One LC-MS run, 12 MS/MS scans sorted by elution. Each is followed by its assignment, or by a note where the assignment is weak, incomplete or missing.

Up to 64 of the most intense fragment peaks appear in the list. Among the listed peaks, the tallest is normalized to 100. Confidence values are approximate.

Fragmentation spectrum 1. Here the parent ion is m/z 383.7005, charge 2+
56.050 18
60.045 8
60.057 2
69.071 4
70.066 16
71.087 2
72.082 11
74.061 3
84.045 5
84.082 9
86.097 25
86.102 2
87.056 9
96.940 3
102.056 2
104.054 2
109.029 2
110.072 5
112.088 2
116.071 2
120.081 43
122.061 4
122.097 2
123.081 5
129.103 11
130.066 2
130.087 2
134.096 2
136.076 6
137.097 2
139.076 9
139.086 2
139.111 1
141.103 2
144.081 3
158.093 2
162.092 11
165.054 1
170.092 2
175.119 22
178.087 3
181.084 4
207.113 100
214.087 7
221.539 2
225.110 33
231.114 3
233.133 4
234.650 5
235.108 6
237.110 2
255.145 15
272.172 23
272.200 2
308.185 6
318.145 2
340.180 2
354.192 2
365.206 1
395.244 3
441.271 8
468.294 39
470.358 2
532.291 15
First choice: no reliable match

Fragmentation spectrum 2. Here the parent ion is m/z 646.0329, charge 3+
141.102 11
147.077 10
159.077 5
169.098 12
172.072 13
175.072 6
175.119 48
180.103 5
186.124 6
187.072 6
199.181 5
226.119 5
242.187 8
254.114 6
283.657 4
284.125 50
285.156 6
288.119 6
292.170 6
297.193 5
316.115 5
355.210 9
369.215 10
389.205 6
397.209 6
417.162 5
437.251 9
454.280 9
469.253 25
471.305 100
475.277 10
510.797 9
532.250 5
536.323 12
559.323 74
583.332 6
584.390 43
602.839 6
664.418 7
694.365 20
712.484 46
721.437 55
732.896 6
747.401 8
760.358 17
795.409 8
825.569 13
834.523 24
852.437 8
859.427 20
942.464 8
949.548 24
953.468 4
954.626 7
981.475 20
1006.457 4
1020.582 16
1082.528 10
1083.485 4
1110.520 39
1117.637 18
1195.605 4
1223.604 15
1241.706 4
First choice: no reliable match
Seems to contain ions of: SSPADIGKVYVR [z=2] - b2 175.072, y1 175.119, y3 437.251, y4 536.323, y5 664.418, y6 721.437, y7 834.523, y8 949.548, y9 1020.582, y10 1117.637

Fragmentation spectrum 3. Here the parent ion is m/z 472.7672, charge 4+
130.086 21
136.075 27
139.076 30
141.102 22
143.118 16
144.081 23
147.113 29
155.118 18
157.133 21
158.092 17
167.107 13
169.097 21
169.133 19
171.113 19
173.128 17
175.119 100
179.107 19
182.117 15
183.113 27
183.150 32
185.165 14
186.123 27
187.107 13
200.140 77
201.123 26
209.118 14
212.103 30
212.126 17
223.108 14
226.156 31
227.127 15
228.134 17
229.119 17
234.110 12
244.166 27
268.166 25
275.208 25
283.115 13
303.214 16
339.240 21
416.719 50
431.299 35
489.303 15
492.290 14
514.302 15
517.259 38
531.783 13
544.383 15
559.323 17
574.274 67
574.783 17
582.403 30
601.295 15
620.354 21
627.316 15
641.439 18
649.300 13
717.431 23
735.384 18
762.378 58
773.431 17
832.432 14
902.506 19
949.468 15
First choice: IVRDYDVPNVSEKVVR, probability 40%
Annotation:
136.075,Imm-Y
158.092,y1-NH3
175.119,y1
185.165,a2
514.302,y9++
717.431,y6
762.378,b6

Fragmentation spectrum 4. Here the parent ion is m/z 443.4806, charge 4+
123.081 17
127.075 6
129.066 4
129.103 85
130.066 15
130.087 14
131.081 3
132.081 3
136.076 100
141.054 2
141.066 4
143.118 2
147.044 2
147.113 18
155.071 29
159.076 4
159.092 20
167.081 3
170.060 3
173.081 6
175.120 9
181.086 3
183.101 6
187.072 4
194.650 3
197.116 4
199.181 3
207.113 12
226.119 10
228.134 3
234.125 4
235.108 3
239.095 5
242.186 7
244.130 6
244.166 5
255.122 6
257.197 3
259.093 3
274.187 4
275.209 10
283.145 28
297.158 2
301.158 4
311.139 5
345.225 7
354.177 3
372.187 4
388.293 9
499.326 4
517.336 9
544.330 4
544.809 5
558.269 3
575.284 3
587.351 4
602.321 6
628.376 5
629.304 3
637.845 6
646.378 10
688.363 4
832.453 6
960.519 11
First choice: no reliable match

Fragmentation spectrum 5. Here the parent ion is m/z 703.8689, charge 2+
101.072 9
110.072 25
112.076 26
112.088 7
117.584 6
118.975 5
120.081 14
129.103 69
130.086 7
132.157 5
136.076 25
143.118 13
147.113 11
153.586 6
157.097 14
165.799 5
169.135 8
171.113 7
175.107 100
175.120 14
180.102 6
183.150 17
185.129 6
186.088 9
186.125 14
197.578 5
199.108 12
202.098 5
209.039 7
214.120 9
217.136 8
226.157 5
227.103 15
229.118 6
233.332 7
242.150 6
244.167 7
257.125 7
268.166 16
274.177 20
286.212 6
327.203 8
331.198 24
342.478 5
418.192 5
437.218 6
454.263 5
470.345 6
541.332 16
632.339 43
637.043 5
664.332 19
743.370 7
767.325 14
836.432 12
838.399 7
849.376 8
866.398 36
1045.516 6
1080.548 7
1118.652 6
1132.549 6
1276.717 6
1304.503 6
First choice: unidentified

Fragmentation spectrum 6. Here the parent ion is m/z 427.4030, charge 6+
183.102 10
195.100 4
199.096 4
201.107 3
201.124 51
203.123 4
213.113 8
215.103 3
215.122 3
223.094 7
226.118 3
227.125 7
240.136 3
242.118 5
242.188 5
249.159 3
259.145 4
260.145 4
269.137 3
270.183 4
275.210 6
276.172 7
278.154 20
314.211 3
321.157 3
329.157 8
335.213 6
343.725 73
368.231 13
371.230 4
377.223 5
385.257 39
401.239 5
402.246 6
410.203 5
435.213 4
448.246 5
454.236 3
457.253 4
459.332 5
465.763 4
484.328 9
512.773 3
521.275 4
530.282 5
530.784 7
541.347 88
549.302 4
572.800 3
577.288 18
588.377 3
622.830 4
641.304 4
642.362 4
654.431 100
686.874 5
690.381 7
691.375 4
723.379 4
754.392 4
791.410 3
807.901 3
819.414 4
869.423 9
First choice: no peptide assigned
Seems to contain ions of: SLLGVPLR [z=2] - b2 201.124, b4 371.230, y3 385.257, y4 484.328, y5 541.347, y6 654.431

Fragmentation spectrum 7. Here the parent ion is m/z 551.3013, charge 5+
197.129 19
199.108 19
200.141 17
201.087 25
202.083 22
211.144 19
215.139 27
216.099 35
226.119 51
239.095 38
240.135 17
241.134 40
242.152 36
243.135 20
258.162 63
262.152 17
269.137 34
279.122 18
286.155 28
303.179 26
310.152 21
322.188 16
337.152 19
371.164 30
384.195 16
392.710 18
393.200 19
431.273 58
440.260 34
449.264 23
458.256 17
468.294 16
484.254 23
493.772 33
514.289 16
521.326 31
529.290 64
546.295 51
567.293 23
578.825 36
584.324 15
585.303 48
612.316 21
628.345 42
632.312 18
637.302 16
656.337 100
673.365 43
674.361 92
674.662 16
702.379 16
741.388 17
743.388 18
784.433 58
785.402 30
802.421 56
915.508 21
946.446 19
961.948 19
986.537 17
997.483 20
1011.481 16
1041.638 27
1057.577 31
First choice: no confident match

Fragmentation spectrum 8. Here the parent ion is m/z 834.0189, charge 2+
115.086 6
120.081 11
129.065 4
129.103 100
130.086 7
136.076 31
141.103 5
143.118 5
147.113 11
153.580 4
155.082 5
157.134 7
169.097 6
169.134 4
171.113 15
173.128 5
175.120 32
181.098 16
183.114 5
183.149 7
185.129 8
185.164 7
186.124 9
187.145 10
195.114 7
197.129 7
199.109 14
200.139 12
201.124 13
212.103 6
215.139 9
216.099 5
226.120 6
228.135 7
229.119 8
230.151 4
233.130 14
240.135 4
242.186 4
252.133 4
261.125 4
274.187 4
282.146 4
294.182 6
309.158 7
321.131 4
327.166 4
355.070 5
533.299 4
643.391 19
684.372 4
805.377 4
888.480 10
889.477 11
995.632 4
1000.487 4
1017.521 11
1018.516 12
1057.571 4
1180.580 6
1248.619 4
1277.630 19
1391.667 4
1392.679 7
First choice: no peptide assigned

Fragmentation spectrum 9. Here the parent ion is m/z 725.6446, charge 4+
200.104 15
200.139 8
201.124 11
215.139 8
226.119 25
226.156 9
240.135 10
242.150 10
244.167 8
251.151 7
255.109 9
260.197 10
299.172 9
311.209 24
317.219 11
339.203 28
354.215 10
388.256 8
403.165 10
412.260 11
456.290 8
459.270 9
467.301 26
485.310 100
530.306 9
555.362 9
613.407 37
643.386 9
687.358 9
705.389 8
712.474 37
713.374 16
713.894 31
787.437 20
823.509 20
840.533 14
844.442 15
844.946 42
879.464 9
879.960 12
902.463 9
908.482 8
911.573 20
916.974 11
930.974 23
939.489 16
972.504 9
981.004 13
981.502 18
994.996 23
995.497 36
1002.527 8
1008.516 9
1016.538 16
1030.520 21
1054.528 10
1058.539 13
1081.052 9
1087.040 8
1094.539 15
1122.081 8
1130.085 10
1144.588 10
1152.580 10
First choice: no peptide assigned

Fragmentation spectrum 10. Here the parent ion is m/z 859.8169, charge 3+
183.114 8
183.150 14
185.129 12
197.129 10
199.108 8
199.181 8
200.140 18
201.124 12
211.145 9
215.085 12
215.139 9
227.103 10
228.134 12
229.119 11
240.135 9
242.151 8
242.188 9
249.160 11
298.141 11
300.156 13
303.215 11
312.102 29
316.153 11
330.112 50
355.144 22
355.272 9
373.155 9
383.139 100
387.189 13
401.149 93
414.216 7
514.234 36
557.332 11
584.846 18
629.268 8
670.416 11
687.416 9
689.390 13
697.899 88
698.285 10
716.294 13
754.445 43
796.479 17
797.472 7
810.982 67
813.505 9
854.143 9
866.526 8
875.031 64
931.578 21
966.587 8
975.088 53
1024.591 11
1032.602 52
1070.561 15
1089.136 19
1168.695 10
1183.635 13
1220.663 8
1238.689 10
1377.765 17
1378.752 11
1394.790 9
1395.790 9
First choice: no peptide assigned

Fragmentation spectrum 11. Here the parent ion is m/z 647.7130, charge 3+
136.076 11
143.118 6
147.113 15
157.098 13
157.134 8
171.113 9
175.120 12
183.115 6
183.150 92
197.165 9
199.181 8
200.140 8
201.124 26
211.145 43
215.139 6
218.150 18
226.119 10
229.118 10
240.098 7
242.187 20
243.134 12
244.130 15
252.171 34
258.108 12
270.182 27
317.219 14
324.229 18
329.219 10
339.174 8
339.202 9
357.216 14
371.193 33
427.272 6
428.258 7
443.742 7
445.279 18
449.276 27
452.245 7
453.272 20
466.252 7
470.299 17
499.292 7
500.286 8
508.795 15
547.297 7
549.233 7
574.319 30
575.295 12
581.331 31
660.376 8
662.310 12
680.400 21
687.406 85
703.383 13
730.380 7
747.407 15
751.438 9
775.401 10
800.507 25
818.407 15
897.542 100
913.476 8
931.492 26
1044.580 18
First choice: unassigned

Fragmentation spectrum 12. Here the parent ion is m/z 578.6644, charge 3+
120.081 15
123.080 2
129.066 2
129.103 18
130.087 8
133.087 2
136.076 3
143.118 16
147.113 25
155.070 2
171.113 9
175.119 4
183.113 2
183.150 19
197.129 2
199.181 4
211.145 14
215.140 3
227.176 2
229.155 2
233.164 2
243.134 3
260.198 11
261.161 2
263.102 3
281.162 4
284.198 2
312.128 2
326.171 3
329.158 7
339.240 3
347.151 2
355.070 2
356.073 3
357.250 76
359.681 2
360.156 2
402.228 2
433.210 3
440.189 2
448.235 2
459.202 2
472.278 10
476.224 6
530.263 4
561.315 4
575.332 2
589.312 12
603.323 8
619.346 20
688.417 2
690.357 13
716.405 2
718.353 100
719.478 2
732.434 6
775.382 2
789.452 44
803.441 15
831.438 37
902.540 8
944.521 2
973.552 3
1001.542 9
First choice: unidentified

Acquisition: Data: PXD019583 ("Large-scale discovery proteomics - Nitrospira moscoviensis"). Material from Nitrospira moscoviensis was analysed. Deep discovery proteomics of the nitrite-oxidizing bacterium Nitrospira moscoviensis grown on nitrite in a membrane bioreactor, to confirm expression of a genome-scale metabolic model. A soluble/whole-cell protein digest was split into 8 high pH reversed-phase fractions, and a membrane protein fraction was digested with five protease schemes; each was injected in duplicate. The sample: strain: M-1; genome: NZ_CP011801.1; material: cells; medium: NOB mineral salts medium with nitrite; setting: membrane bioreactor, steady state; extract: membrane protein fraction (DDM solubilised). enzyme=trypsin. MS/MS acquired on Q Exactive.